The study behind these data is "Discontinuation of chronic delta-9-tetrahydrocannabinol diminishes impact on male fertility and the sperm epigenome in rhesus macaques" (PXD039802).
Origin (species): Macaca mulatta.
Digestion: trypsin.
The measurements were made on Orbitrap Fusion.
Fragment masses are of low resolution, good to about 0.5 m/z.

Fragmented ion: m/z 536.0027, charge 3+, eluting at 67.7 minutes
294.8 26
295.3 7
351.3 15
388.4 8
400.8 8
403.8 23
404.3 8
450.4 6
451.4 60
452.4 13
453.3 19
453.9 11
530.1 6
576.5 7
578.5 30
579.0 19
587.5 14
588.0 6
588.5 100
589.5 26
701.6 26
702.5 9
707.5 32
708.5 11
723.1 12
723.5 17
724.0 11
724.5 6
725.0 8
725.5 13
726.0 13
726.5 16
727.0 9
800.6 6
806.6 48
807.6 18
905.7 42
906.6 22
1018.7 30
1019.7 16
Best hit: (+304.21)-TIGMVVIHK(+304.21)
ID confidence: firm, 99%
Elemental formula: C61[13C]14H130N14[15N]4O17S; Theoretical neutral mass: 1604.9933 Da; Precursor error: -4.4 ppm; Explained intensity: 77%; Bond coverage: 6 of 8; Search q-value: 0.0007; Neutral mass: 1604.986 Da; Stretches of unproven order: T1-G3
Marked peaks: y2²⁺ 294.8; y3²⁺ 351.3; y4²⁺ 400.8; b5²⁺ 403.8; y5²⁺ 450.4; y1 451.4; y1 M+1 452.4; b6²⁺ 453.3; p-H2O³⁺ 530.1; b3 576.5; b8²⁺ 578.5; y2 588.5; y2 M+1 589.5; y3 701.6; y3 M+1 702.5; b4 707.5; b4 M+1 708.5; y4 800.6; b5 806.6; b5 M+1 807.6; b6 905.7; b6 M+1 906.6; b7 1018.7; b7 M+1 1019.7